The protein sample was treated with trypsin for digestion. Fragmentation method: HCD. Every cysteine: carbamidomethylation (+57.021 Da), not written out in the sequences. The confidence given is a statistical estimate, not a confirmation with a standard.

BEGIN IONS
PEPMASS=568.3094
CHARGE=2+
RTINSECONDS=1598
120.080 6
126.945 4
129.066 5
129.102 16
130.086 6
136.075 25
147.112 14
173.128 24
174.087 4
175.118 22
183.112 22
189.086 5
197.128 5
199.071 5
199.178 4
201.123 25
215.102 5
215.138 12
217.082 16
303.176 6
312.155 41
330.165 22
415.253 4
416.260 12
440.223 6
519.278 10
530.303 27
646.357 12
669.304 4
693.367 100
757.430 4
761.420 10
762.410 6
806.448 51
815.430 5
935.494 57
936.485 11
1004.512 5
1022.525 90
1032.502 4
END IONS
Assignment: ISEIYNIQR 0.99
Chemical formula: C50H82N14O16 | Monoisotopic mass: 1134.6033 Da | Share of listed intensity explained: 79% | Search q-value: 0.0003
Labelled peaks: immonium Y at 136.075 | a2 at 173.128 | y1 at 175.118 | b2-H2O at 183.112 | internal SE-CO at 189.086 | internal SE-H2O at 199.071 | b2 at 201.123 | internal SE at 217.082 | y2 at 303.176 | b3-H2O at 312.155 | b3 at 330.165 | y3 at 416.260 | y4 at 530.303 | y5 at 693.367 | y6 at 806.448 | b7-H2O at 815.430 | y7 at 935.494 | y8-H2O at 1004.512 | y8 at 1022.525